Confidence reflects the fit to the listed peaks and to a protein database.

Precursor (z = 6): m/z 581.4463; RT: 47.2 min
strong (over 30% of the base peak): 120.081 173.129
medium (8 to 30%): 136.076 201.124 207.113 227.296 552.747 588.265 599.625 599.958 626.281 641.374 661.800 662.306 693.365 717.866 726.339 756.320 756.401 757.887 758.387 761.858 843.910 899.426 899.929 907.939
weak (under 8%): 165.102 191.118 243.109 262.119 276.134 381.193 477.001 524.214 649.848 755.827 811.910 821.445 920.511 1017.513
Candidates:
#1 SLFPGHPHSAYEQAFQGDESVRIDAM[Oxidation]DVHVK (confidence 90%)
PTMs: oxidation on M26 | Chemical formula: C153H227N43O49S | Error: +0.8 ppm | Protein's organism: Homo sapiens | Neutral mass: 3482.634 Da
Peak assignments: imm(F) (120.081), imm(Y) (136.076), a2 (173.129), b2 (201.124), internal FQ (276.134), y11++ (649.848), b12++ (662.306), y12++ (693.365), b13++ (726.339), y13++ (757.887), y13++ isotope (758.387), b14++ (761.858), y15-CH4SO++ (811.910), y15++ (843.910), b16++ (899.426), b16++ isotope (899.929), y16++ (907.939)

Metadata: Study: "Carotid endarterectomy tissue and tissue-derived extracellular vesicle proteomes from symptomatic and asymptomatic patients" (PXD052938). This sample is of Homo sapiens origin. The proteins had been digested by trypsin. Instrument: Orbitrap Exploris 480 (fragmentation by HCD).